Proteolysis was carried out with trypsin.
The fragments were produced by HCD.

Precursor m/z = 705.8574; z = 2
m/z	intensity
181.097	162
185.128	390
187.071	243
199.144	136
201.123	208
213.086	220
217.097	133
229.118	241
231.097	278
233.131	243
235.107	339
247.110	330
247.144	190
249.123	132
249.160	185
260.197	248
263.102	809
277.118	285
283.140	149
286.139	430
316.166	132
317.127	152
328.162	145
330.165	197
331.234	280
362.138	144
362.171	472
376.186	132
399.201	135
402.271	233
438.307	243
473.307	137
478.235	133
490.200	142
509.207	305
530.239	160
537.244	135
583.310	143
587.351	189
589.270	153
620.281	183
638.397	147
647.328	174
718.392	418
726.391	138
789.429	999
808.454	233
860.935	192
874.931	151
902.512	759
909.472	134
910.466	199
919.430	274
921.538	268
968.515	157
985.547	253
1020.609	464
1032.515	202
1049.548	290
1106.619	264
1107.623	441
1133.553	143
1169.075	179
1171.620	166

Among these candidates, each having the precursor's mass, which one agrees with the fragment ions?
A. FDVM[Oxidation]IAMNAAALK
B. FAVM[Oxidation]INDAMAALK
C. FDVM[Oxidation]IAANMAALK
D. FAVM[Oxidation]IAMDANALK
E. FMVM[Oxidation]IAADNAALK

Option A: FDVM[Oxidation]IAMNAAALK. Compare the matched b and y ions: 12 for A, 3 for B, 10 for C, 2 for D and 3 for E.

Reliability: 0.99
Assignments:
789.429	y8
263.102	b2
902.512	y9
362.171	b3
718.392	y7
235.107	a2
509.207	b4
1049.548	y10
331.234	y3
985.547	y10-CH4SO
260.197	y2
402.271	y4
1032.515	y10-NH3
587.351	y6
317.127	AMN internal
328.162	NAAA internal
362.138	DVM[Oxidation] internal
473.307	y5